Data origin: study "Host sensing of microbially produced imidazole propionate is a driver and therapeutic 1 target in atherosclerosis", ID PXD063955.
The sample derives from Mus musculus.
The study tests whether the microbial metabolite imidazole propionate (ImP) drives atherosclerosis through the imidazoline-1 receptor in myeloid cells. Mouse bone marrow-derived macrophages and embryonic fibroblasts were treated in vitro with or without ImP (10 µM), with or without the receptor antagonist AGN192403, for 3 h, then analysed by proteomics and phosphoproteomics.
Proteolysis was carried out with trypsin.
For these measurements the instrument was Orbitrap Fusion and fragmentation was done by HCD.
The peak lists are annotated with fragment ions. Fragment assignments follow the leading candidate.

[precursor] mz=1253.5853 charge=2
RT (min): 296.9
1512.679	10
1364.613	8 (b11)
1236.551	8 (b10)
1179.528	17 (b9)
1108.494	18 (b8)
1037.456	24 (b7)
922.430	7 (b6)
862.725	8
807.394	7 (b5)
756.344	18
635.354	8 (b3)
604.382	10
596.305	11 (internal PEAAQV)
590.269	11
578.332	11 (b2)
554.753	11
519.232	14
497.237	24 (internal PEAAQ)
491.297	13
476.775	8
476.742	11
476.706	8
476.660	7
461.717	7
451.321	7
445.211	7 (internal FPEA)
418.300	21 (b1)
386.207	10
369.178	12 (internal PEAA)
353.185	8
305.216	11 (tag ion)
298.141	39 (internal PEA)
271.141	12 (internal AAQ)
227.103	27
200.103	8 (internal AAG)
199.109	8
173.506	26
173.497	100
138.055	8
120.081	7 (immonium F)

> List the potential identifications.
[TMTpro]-LC[Carbamidomethyl]GGDDDAAGQFFPEAAQVAY (very high, 99%)